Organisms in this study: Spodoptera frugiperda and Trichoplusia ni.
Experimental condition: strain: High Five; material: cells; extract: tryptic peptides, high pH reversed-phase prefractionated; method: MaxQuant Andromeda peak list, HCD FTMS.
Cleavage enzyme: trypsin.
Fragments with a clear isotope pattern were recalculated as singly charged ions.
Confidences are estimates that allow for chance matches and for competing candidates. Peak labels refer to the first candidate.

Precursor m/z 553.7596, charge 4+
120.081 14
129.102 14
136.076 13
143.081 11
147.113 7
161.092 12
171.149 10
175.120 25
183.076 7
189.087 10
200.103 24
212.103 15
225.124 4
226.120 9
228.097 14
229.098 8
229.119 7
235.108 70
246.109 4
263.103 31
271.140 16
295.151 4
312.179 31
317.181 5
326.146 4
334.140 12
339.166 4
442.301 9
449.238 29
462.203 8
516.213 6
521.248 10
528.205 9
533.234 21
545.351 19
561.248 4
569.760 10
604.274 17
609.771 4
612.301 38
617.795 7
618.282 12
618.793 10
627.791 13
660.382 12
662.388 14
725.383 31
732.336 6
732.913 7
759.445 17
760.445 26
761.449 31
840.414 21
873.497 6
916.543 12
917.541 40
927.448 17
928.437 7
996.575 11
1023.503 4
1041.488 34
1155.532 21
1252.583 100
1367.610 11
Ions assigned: imm(F) (120.081), imm(Y) (136.076), internal AA (143.081), y1 (175.120), internal AQ (200.103), internal PN (212.103), y3^2 (225.124), internal LD (229.119), a2 (235.108), b2 (263.103), internal AQA (271.140), y2-17 (295.151), y2 (312.179), internal PNN (326.146), b3 (334.140), y3 (449.238), b4 (462.203), b5-17 (516.213), y8^2 (521.248), internal PNNSD (528.205), b5 (533.234), y9-17^2 (569.760), b6 (604.274), y4 (612.301), y10-18^2 (617.795), y10-17^2 (618.282), y5 (725.383), b7 (732.336), y6 (840.414), y7 (927.448), y8 (1041.488), y9 (1155.532), y10 (1252.583), y11 (1367.610)
Putative peptide: DFAQAAQLDPNNSDIYHHR, 99%
Formula: C95H138N30O32 | Precursor mass error: -0.0 ppm | Protein: Mitochondrial import receptor subunit TOM70 (LOC113497203, A0A7E5VVS0) | Position in protein: 328-346 | Taxon: Trichoplusia ni